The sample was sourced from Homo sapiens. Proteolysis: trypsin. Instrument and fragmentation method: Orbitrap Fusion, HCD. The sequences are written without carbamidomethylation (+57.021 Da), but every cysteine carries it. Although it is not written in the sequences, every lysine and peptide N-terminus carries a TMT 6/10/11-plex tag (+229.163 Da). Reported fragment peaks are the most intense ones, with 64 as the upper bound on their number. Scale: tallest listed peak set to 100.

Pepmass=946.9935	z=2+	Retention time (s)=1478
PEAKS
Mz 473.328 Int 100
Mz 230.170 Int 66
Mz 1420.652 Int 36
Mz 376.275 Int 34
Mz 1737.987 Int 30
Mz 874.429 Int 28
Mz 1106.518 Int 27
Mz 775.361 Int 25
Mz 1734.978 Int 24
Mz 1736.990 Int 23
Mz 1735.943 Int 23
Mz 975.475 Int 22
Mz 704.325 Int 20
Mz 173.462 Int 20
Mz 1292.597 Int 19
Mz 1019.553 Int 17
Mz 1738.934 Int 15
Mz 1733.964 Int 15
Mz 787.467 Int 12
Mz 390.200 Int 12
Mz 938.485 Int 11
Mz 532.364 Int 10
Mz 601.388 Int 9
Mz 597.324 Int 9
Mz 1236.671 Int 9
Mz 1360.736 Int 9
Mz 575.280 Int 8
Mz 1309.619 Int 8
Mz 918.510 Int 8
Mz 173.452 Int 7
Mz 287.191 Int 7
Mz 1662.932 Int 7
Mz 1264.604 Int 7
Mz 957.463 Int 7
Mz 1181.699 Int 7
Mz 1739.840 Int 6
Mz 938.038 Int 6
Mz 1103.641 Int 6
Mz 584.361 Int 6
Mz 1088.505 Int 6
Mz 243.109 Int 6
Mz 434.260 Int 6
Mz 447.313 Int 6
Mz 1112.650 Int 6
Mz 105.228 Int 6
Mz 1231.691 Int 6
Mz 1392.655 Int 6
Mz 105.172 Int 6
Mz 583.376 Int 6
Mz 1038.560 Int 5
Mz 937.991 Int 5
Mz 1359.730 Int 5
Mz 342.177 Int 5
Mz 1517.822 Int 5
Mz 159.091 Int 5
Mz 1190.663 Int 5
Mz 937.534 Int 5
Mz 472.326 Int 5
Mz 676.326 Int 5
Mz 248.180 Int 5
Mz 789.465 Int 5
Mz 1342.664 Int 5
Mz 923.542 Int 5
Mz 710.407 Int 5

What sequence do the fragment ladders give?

Precursor record: m/z 946.9935 | charge 2+ | neutral mass 1891.972 Da.

From a start of water plus a proton (19.018), the y ions read from the C-terminal end:
y1 376.275: +357.257 = K(+229.16)
y2 473.328: +97.053 = P
y3 601.388: +128.060 = Q
y4 787.467: +186.079 = W
y5 918.510: +131.043 = M
y6 1019.553: +101.043 = T
MH+ exceeds the last y ion by 873.43, corresponding to residues not identified by this step

b series from the N-terminal end, starting value H+ (1.007):
b1 390.200: +389.193 = C(+57.02) with the terminal +229.16
b3 575.280: +185.080 = perhaps A + N, or G + Q (order unknown)
b4 704.325: +129.045 = E
b5 775.361: +71.036 = A
b6 874.429: +99.068 = V
b7 975.475: +101.046 = T
b8 1106.518: +131.043 = M
b9 1292.597: +186.079 = W
b10 1420.652: +128.055 = Q
What is left from the last b ion to MH+ less water: 454.32 = perhaps K(+229.16) + P (order unknown)

Putting the steps together: C<gap 185.080>EAVTMWQPK. This is not a full sequence.

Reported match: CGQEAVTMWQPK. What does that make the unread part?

GQ weighs 185.080, for the gap of 185.080.
Whole peptide: calculated 1891.969 Da, measured 1891.972.

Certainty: near certain
Labelled peaks: 159.091 [imm W] | 230.170 [whole tag] | 376.275 [y1] | 390.200 [b1] | 473.328 [y2] | 575.280 [b3] | 583.376 [y3-18] | 584.361 [y3-17] | 601.388 [y3] | 676.326 [a4] | 704.325 [b4] | 775.361 [b5] | 787.467 [y4] | 874.429 [b6] | 918.510 [y5] | 937.991 [precursor-18(2+)] | 938.485 [precursor-17(2+)] | 957.463 [b7-18] | 975.475 [b7] | 1019.553 [y6] | 1088.505 [b8-18] | 1106.518 [b8] | 1264.604 [a9] | 1292.597 [b9] | 1392.655 [a10] | 1420.652 [b10]